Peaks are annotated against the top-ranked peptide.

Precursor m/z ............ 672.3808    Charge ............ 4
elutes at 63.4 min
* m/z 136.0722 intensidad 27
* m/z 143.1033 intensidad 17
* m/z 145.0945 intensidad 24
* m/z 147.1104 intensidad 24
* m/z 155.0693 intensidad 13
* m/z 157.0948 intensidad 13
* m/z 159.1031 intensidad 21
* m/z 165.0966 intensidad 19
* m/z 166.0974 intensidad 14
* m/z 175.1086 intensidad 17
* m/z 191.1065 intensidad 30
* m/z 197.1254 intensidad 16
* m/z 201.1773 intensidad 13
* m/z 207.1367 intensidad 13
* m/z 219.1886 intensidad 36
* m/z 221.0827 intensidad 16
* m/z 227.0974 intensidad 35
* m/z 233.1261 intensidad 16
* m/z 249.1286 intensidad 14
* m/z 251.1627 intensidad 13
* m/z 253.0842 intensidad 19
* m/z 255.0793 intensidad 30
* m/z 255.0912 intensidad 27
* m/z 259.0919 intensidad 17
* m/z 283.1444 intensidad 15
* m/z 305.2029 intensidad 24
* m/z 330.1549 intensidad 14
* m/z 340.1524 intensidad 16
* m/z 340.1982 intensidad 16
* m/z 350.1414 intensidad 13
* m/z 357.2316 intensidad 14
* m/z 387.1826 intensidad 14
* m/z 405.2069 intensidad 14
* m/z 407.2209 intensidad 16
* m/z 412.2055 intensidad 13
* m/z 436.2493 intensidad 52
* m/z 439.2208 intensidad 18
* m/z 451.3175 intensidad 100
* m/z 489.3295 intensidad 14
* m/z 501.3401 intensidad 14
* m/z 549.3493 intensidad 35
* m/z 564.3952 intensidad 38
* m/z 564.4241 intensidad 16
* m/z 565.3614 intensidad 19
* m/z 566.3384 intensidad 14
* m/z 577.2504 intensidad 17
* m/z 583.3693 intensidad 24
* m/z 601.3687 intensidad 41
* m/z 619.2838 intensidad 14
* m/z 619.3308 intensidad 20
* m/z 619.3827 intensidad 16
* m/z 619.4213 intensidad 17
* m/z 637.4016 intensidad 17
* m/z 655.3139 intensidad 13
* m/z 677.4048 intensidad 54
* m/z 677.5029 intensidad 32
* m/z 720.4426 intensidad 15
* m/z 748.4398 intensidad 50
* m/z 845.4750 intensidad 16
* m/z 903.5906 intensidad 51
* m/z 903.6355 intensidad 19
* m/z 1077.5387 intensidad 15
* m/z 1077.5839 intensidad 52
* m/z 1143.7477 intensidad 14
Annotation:
- y1, 451.32
- y2, 564.40
- y5, 903.59
- b1, 436.25
- b3, 677.40
- b4, 748.44
- b7, 1077.54
ID: [iTRAQ8plex]-MIQAVDDMLGYEIPELLK[iTRAQ8plex] - fairly high
Theoretical neutral mass: 2685.4583 Da
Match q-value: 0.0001
Neutral mass: 2685.494 Da
Order taken from the database: I2-Q3, V5-D7, M8-I13, P14-L16

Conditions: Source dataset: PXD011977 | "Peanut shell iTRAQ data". Taxonomy: Arachis hypogaea. Sample conditions: run type: fraction series; material: shell; extract: high-pH reversed-phase peptide fraction; itraq channels: mixed treatment conditions. The proteins had been digested by trypsin. Spectra were acquired on TripleTOF 5600.